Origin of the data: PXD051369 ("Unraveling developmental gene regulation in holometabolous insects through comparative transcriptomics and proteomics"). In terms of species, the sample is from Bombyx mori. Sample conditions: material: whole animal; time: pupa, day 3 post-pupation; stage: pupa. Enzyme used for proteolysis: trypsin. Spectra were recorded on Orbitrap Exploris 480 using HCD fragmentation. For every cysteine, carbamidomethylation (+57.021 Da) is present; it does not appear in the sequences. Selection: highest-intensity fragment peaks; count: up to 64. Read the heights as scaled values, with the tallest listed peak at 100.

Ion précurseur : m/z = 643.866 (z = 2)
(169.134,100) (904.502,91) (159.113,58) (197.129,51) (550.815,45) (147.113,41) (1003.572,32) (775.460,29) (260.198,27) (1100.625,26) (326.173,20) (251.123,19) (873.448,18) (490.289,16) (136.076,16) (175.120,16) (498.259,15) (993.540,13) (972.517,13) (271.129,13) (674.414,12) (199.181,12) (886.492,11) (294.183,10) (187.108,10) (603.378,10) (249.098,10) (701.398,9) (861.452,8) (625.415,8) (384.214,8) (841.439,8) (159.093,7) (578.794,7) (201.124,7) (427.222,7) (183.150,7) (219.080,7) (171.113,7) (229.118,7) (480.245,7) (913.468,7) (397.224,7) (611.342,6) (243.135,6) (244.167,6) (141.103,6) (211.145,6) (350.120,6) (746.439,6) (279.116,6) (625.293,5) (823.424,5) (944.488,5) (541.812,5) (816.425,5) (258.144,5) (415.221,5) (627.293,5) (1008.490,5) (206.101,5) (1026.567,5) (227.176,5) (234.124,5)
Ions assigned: 147.113 is y1; 159.113 is a2; 169.134 is VP-28 internal; 187.108 is b2; 197.129 is VP internal; 201.124 is VE-28 internal; 229.118 is VE internal; 243.135 is EI internal; 260.198 is y2; 326.173 is PVE internal; 415.221 is ETAI internal; 427.222 is PVET internal; 490.289 is y4; 498.259 is PVETA internal; 541.812 is y10-18^2; 550.815 is y10^2; 603.378 is y5; 611.342 is PVETAI internal; 674.414 is y6; 775.460 is y7; 886.492 is y8-18; 904.502 is y8; 1003.572 is y9; 1100.625 is y10
Suggested sequence: SVPVETAITEIK
Chance of being right: 99%
Modified residues: none
Matched intensity: 66%
Protein: Perilipin (692833, Q2F665)
Location: 306-317